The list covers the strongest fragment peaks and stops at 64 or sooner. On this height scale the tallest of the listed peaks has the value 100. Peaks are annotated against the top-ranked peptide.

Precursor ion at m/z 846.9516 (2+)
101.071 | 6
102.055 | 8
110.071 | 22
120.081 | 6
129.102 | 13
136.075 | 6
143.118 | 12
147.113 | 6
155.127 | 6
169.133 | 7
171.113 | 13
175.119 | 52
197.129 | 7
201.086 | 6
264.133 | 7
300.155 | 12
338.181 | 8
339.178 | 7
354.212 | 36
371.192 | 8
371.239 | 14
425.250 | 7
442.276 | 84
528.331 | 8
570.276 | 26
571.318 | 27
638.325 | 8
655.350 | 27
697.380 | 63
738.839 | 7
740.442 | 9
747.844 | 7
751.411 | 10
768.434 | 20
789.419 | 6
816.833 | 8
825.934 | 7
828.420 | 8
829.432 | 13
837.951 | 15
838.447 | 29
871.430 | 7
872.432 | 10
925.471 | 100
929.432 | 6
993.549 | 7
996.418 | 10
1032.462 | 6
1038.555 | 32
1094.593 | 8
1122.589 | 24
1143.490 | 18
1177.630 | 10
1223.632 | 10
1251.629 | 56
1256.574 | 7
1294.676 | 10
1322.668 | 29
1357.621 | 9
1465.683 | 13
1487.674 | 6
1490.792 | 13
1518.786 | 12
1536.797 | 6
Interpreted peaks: y_1 +R 175.119, y_3 +PV 371.239, y_4 +A 442.276, y_5 +E 571.318, y_8 +GAE 828.420, y_9 +P 925.471, y_10 +L 1038.555, y_13^2 +AQR 697.380, b_2 +GL 171.113, b_3 +E 300.155, b_4 +A 371.192, b_6 +QR 655.350, b_7 +L 768.434, b_10 +PGA 993.549, b_11 +E 1122.589, b_12 +E 1251.629, b_13 +A 1322.668, b_15 +PV 1518.786, y_3-NH3 354.212, y_4-NH3 425.250, y_11-NH3 1177.630, b_6-NH3 638.325, b_7-NH3 751.411, a_2 143.118, a_7 740.442, a_11 1094.593, a_12 1223.632, a_13 1294.676, a_15 1490.792, precursor-H2O^2 837.951, precursor-NH3^2 838.447, int(PV-CO) 169.133, int(PV) 197.129, int(EA) 201.086, imm Q 101.071, imm E 102.055
Peptide call: GLEAQRLPGAEEAPVR
Conf.: 99%
Could also be: none
Elemental formula: C72H121N23O24
Matched intensity: 75%
From protein: Kinesin-like protein KIF7 (KIF7, Q2M1P5)
Protein positions: 2-17
Order not shown by the fragments: G1-L2, Q5-R6, G9-A10, P14-V15

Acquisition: Sampled organism(s): Homo sapiens. Conditions of this sample: strain: HEK293; material: cells; extract: total proteome; method: SILAC labelling; fraction: 05. The proteins had been digested by trypsin. Frag. method: HCD.